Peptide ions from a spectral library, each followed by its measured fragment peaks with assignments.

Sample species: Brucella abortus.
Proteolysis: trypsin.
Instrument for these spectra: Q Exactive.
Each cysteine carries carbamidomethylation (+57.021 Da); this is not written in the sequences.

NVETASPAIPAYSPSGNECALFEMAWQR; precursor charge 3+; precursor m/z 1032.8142
```text
136.076 (0.18) = imm Y
141.102 (0.22) = int PA-28
169.097 (0.94) = int PA
169.728 (0.12)
175.119 (0.40) = y1
185.093 (0.14) = int SP
186.124 (0.36) = a2
214.119 (0.22) = b2
254.183 (0.12)
256.129 (0.23) = int ASP
275.172 (0.11)
303.178 (0.22) = y2
332.162 (0.19) = int PAY
343.161 (0.17) = b3
383.189 (0.12)
419.195 (0.39) = int PAYS
423.259 (0.13)
489.256 (0.54) = y3
497.235 (0.36) = b5-18
560.293 (0.63) = y4
584.269 (0.13) = b6-18
602.279 (0.49) = b6
691.337 (0.54) = y5
725.899 (0.16)
770.363 (0.35) = b8
820.375 (0.57) = y6
848.417 (0.15)
865.444 (0.21) = b9-18
866.434 (0.23) = b9-17
883.453 (0.40) = b9
898.405 (0.66) = y15(2+)
942.416 (0.16)
967.447 (1.00) = y7
969.436 (0.15)
1080.527 (0.58) = y8
1099.480 (0.13)
1107.514 (0.72)
1107.988 (0.84)
1108.506 (0.76)
1151.565 (0.37) = y9
1209.629 (0.17)
1282.657 (0.17)
1311.592 (0.56) = y10
1425.705 (0.20)
1440.637 (0.19) = y11
1554.723 (0.17)
1555.702 (0.19)
1698.755 (0.14) = y14
1699.731 (0.18)
1779.751 (0.18)
1795.817 (0.80)
1796.793 (0.75)
1882.803 (0.20) = y16
1884.784 (0.13)
```
Confidence: 99%

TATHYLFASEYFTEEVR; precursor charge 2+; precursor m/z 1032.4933
```text
175.119 (0.10) = y1
274.187 (0.11) = y2
383.202 (0.11) = a4
402.178 (0.10) = int THY
411.200 (0.42) = b4
546.267 (0.10) = a5
574.264 (0.49) = b5
687.346 (0.21) = b6
905.442 (0.12) = b8
943.449 (0.11) = y7
944.455 (0.11) = y7 iso1
1006.224 (0.12)
1159.520 (0.46) = y9
1230.559 (0.48) = y10
1377.634 (0.81) = y11
1490.720 (1.00) = y12
1653.817 (0.62)
1654.775 (0.45)
```
Confidence: 99%